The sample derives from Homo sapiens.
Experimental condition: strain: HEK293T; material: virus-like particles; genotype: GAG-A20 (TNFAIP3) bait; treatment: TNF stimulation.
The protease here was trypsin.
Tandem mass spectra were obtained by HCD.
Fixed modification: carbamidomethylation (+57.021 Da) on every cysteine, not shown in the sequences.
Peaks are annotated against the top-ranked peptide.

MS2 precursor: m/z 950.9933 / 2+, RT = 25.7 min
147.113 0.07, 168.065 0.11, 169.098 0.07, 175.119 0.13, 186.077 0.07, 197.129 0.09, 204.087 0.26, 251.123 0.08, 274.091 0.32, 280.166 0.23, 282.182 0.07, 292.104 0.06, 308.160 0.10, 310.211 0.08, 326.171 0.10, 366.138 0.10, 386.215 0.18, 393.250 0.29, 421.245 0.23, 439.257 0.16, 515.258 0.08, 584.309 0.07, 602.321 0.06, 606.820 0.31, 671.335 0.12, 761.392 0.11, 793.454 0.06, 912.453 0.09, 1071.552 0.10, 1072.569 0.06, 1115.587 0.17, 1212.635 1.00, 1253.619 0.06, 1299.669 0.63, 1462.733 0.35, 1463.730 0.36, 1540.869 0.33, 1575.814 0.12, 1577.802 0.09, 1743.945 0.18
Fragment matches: y1 at 175.119 | y3 at 386.215 | y4 at 515.258 | y6 at 761.392 | y10 at 1115.587 | y11 at 1212.635 | y11^2 at 606.820 | y12 at 1299.669 | y13 at 1462.733 | y14 at 1575.814 | b3 at 326.171 | b4 at 439.257 | b5 at 602.321 | b3-18 at 308.160 | b4-18 at 421.245 | b5-18 at 584.309 | b6-18 at 671.335 | int(PV) at 197.129 | int(PVL) at 310.211 | y13+i at 1463.730
Peptide matches: {"EPVLYSPPSAVFVEPNR": 0.99}
Mods: none | Molecular formula: C88H133N21O26 | Calculated mass: 1899.9731 Da | Cleavages seen: 9 of 16 | From protein: SLIT and NTRK-like protein 5 (SLITRK5, O94991) | Position in protein: 913-929 | Species: Homo sapiens | Precursor neutral mass: 1899.972 Da | Order not shown by the fragments: E1-V3, P8-V11, F12-V13, P15-N16